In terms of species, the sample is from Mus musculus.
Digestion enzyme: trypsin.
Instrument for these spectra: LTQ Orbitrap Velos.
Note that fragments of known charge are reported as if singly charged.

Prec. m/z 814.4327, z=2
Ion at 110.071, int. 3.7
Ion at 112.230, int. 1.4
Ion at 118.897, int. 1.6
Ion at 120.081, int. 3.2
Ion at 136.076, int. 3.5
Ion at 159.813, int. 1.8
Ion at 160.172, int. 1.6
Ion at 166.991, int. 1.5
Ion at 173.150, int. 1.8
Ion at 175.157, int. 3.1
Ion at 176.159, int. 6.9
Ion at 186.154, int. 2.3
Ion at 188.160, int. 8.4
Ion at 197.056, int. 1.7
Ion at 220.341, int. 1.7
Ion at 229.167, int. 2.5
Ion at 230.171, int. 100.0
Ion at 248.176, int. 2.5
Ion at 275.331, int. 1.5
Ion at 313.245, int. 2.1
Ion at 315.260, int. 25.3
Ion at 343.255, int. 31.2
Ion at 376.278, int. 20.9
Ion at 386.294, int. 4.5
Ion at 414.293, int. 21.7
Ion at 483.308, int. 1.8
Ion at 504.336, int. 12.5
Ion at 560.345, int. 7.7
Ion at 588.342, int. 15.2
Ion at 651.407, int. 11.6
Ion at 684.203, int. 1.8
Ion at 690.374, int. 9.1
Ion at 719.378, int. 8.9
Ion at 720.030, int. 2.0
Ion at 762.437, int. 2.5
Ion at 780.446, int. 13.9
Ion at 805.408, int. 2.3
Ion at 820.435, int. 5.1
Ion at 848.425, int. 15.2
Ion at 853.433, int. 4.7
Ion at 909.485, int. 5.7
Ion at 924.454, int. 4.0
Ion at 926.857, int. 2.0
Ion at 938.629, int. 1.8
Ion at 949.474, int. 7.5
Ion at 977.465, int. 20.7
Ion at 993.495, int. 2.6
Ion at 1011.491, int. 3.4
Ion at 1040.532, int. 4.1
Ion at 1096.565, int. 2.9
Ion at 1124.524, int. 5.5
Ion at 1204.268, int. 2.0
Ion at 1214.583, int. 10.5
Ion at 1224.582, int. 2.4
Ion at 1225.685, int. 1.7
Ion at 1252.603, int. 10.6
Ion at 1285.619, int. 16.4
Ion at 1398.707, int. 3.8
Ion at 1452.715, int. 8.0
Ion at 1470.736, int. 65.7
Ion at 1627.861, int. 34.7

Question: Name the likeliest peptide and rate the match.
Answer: [TMT6plex]-LAC[Propionamide]MEEFQK[TMT6plex]
P(correct): 0.99

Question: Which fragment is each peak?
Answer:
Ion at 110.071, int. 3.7 n/a
Ion at 112.230, int. 1.4 n/a
Ion at 118.897, int. 1.6 n/a
Ion at 120.081, int. 3.2 imm. F
Ion at 136.076, int. 3.5 n/a
Ion at 159.813, int. 1.8 n/a
Ion at 160.172, int. 1.6 n/a
Ion at 166.991, int. 1.5 n/a
Ion at 173.150, int. 1.8 n/a
Ion at 175.157, int. 3.1 n/a
Ion at 176.159, int. 6.9 n/a
Ion at 186.154, int. 2.3 n/a
Ion at 188.160, int. 8.4 n/a
Ion at 197.056, int. 1.7 n/a
Ion at 220.341, int. 1.7 n/a
Ion at 229.167, int. 2.5 n/a
Ion at 230.171, int. 100.0 intact tag
Ion at 248.176, int. 2.5 n/a
Ion at 275.331, int. 1.5 n/a
Ion at 313.245, int. 2.1 n/a
Ion at 315.260, int. 25.3 a1
Ion at 343.255, int. 31.2 b1
Ion at 376.278, int. 20.9 y1
Ion at 386.294, int. 4.5 a2
Ion at 414.293, int. 21.7 b2
Ion at 483.308, int. 1.8 n/a
Ion at 504.336, int. 12.5 y2
Ion at 560.345, int. 7.7 a3
Ion at 588.342, int. 15.2 b3
Ion at 651.407, int. 11.6 y3
Ion at 684.203, int. 1.8 n/a
Ion at 690.374, int. 9.1 n/a
Ion at 719.378, int. 8.9 b4
Ion at 720.030, int. 2.0 n/a
Ion at 762.437, int. 2.5 y4-H2O
Ion at 780.446, int. 13.9 y4
Ion at 805.408, int. 2.3 n/a
Ion at 820.435, int. 5.1 n/a
Ion at 848.425, int. 15.2 b5
Ion at 853.433, int. 4.7 n/a
Ion at 909.485, int. 5.7 y5
Ion at 924.454, int. 4.0 n/a
Ion at 926.857, int. 2.0 n/a
Ion at 938.629, int. 1.8 n/a
Ion at 949.474, int. 7.5 a6
Ion at 977.465, int. 20.7 b6
Ion at 993.495, int. 2.6 n/a
Ion at 1011.491, int. 3.4 n/a
Ion at 1040.532, int. 4.1 y6
Ion at 1096.565, int. 2.9 n/a
Ion at 1124.524, int. 5.5 b7
Ion at 1204.268, int. 2.0 n/a
Ion at 1214.583, int. 10.5 y7
Ion at 1224.582, int. 2.4 n/a
Ion at 1225.685, int. 1.7 n/a
Ion at 1252.603, int. 10.6 b8
Ion at 1285.619, int. 16.4 y8
Ion at 1398.707, int. 3.8 n/a
Ion at 1452.715, int. 8.0 n/a
Ion at 1470.736, int. 65.7 n/a
Ion at 1627.861, int. 34.7 precursor

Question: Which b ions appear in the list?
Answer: b1, b2, b3, b4, b5, b6, b7 and b8.

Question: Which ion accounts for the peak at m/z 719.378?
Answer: m/z 719.378 is due to b4, that is, the first 4 residues (LACM), charge 1+.

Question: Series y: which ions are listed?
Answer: y1, y2, y3, y4, y5, y6, y7 and y8.

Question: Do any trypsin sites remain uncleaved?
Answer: No missed sites.